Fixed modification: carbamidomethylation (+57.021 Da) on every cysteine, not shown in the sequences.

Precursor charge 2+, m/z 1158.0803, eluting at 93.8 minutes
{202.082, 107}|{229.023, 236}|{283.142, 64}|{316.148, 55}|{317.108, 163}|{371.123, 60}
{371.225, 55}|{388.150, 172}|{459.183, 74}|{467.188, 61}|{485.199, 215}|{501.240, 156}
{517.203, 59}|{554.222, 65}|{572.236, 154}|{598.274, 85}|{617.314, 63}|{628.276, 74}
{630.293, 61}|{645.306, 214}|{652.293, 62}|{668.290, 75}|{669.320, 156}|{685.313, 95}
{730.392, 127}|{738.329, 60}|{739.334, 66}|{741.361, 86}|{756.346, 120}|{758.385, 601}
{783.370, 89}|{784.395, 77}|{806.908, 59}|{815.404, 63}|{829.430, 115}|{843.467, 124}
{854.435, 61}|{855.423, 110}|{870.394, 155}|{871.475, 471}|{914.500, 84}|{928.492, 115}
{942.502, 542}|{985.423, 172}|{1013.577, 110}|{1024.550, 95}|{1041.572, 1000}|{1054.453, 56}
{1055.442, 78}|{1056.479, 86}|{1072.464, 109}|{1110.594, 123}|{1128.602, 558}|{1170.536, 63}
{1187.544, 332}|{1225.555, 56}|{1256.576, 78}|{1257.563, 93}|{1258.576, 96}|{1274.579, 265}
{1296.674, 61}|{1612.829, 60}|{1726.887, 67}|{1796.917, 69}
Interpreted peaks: 1187.544 [y12] | 1274.579 [y13 +S] | 645.306 [b5] | 758.385 [b6 +I] | 871.475 [b7 +L] | 942.502 [b8 +A] | 1041.572 [b9 +V] | 1128.602 [b10 +S] | 1296.674 [b12 +PA] | 1612.829 [b15 +NSD] | 806.908 [b15²⁺] | 1796.917 [b17 +LA] | 501.240 [y5-H2O] | 1170.536 [y12-NH3] | 1256.576 [y13-H2O] | 1257.563 [y13-NH3] | 628.276 [b5-NH3] | 741.361 [b6-NH3] | 854.435 [b7-NH3] | 1024.550 [b9-NH3] | 1110.594 [b10-H2O] | 730.392 [a6] | 843.467 [a7] | 1013.577 [a9] | 202.082 [int NS] | 316.148 [int SDL] | 317.108 [int NSD] | 371.225 [int LAVS] | 485.199 [int PANSD] | 517.203 [int ENCL] | 1258.576 [y13-NH3 M+1]
Assignment: KENCLILAVSPANSDLANSDAL, probability 90%
Mods: only the fixed ones
Calculated mass: 2314.1475 Da
Error: -0.6 ppm
Bonds covered: 9 of 21
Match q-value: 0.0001
Protein match: Dynamin-1 (DNM1, Q05193)
Position in protein: 166-187
Observed mass: 2314.146 Da

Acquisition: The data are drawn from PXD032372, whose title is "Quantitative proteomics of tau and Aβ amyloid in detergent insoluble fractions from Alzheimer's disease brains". The sample is from Homo sapiens. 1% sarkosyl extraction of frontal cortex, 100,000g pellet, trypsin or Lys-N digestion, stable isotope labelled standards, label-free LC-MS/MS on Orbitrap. The sample was digested using Lys-N. The fragmentation method was HCD, and the measurements were made on Orbitrap Eclipse.